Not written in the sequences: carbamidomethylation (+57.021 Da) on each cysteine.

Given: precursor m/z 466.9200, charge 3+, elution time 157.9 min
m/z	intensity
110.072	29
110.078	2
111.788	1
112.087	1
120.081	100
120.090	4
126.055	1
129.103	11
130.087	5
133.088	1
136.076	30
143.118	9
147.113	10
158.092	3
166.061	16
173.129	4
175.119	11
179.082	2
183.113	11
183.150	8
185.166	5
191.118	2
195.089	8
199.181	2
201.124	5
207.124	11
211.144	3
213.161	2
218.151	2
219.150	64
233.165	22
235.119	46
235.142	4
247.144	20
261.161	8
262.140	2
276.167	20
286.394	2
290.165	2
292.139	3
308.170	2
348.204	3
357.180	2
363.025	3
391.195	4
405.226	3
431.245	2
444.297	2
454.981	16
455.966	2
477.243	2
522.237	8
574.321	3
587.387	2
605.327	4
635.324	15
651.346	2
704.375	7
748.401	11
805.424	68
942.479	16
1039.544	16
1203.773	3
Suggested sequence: VFIPHGLIMDRT
P(correct): 90%
PTMs: none
Organism: Homo sapiens
Measured neutral mass: 1397.738 Da
Peak assignments:
110.072	29	imm. H
110.078	2	?
111.788	1	?
112.087	1	imm. R-NH3
120.081	100	imm. F
120.090	4	?
126.055	1	?
129.103	11	?
130.087	5	?
133.088	1	?
136.076	30	?
143.118	9	?
147.113	10	?
158.092	3	?
166.061	16	?
173.129	4	?
175.119	11	?
179.082	2	?
183.113	11	?
183.150	8	IP-CO internal
185.166	5	?
191.118	2	?
195.089	8	HG internal
199.181	2	?
201.124	5	?
207.124	11	PH-CO internal
211.144	3	IP internal
213.161	2	?
218.151	2	?
219.150	64	a_2
233.165	22	FI-CO internal
235.119	46	PH internal
235.142	4	?
247.144	20	b_2
261.161	8	FI internal
262.140	2	?
276.167	20	y_2
286.394	2	?
290.165	2	?
292.139	3	PHG internal
308.170	2	HGL internal
348.204	3	IPH internal
357.180	2	?
363.025	3	?
391.195	4	y_3
405.226	3	IPHG internal
431.245	2	?
444.297	2	?
454.981	16	?
455.966	2	?
477.243	2	?
522.237	8	y_4
574.321	3	?
587.387	2	?
605.327	4	?
635.324	15	y_5
651.346	2	?
704.375	7	?
748.401	11	y_6
805.424	68	y_7
942.479	16	y_8
1039.544	16	y_9
1203.773	3	?

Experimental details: In terms of species, the sample is from Homo sapiens. Sample details: strain: HEK293T; material: cells; method: Q Exactive, data-dependent MS/MS. The fragmentation method was HCD.